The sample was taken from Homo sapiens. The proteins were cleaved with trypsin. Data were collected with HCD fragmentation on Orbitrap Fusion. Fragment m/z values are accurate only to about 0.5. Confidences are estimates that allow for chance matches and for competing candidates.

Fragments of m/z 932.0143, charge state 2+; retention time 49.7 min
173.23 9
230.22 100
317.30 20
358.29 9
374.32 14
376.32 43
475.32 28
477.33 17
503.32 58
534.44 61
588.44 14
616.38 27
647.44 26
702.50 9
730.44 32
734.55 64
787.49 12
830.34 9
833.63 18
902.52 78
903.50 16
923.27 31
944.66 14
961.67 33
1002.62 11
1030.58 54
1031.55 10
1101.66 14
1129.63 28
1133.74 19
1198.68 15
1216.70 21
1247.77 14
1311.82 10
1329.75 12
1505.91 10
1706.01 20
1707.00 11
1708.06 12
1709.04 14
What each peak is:
| m/z | ion |
|---|---|
| 902.52 | b7 |
| 734.55 | y5 |
| 534.44 | y3 |
| 503.32 | b3 |
| 1030.58 | b8 |
| 376.32 | y1 |
| 961.67 | y7 |
| 730.44 | b5 |
| 923.27 | precursor-18^2 |
| 475.32 | a3 |
| 1129.63 | b9 |
| 616.38 | b4 |
| 647.44 | y4 |
| 1216.70 | b10 |
| 317.30 | b1 |
| 1133.74 | y9 |
| 833.63 | y6 |
| 477.33 | y2 |
| 903.50 | b7+i |
| 1198.68 | b10-18 |
| 1101.66 | a9 |
| 944.66 | y7-17 |
| 374.32 | b2 |
| 1247.77 | y10 |
| 588.44 | a4 |
| 1329.75 | b11 |
| 787.49 | b6 |
| 1002.62 | a8 |
| 1311.82 | b11-18 |
| 1031.55 | b8+i |
| 358.29 | y1-18 |
| 702.50 | a5 |
Proposed peptide: (tmt)-SGELNGDQVSLGTK(tmt)
Confidence: near certain
Mods: a TMT 6/10/11-plex tag on the N-terminus and a TMT 6/10/11-plex tag on K14
Calculated monoisotopic mass: 1862.0151 Da
Precursor error: -0.6 ppm
Intensity explained: 82%
Bond coverage: 13 of 13
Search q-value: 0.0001
From protein: Protein CUSTOS (CUSTOS, Q96C57)
Organism: Homo sapiens
Precursor neutral mass: 1862.014 Da
Order not shown by the fragments: none